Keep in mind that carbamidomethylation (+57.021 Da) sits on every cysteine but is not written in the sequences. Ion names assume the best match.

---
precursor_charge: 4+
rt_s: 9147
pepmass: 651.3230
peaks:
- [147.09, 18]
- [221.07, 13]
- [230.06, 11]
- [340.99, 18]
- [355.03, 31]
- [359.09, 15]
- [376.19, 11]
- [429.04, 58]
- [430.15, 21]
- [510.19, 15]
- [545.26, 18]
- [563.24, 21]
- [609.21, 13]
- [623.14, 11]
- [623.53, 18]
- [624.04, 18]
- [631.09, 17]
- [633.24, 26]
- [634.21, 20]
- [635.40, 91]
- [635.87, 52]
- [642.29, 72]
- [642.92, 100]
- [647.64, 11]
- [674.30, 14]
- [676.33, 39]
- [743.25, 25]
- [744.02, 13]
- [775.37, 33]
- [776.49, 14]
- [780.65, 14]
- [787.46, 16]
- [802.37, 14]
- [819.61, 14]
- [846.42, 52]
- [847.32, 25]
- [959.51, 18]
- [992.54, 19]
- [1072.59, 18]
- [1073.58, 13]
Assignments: {"545.26": "y4+", "674.30": "y5+ +E", "787.46": "y6+ +L", "623.53": "y15+++", "743.25": "y18+++ +DED", "376.19": "b3+ +M[Oxidation]DI", "802.37": "b13++"}
Interpretation: M[Oxidation]DIDEDTAEKFYEVLLELEKR (highly likely, 90%)
Molecular formula: C114H180N26O41S
Error: +4.2 ppm
Backbone bonds with an ion: 6 of 20
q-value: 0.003
Source protein: 3-keto-steroid reductase/17-beta-hydroxysteroid dehydrogenase 7 (Hsd17b7, O88736)
Neutral mass: 2601.263 Da
Order taken from the database: M1-I3, D4-D6, T7-E13, V14-L15, L18-R21

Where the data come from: Source species: Mus musculus. Peptides were produced with trypsin as the protease. Run on Orbitrap Fusion Lumos, fragmented with HCD. Expect fragment mass errors of up to 0.5 m/z.